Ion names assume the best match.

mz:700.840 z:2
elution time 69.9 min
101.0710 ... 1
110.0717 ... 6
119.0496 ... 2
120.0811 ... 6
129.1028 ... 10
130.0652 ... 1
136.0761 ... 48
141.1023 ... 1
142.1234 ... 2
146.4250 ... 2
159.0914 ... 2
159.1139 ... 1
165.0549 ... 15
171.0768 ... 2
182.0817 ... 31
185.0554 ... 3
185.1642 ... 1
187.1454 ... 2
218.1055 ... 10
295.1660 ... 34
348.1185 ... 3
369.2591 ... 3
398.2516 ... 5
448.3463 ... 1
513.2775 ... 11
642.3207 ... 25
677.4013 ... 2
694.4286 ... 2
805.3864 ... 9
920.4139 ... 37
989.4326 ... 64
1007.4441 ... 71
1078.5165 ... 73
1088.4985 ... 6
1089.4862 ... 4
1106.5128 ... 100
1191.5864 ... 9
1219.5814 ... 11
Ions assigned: 182.0817 y1, 295.1660 y2, 398.2516 b3, 513.2775 b4, 642.3207 b5, 805.3864 b6, 920.4139 b7, 1007.4441 b8, 1106.5128 b9, 989.4326 b8-H2O, 1088.4985 b9-H2O, 1089.4862 b9-NH3, 1078.5165 a9, 101.0710 imm(Q), 136.0761 imm(Y)
Putative peptide: RLQDEYDSVLY
ID confidence: 99%
PTMs: none
Chemical formula: C62H93N15O22
Calculated monoisotopic mass: 1399.6620 Da
Cleavages seen: 8 of 10
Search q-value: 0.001
Stretches of unproven order: R1-Q3

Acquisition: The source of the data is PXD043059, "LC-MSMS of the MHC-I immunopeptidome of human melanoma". Sample source (organism): Homo sapiens. Sample details: extract: MHC class I immunoprecipitated peptides. Sample preparation did not include digestion with a protease. Measurements were performed with orbitrap as the instrument.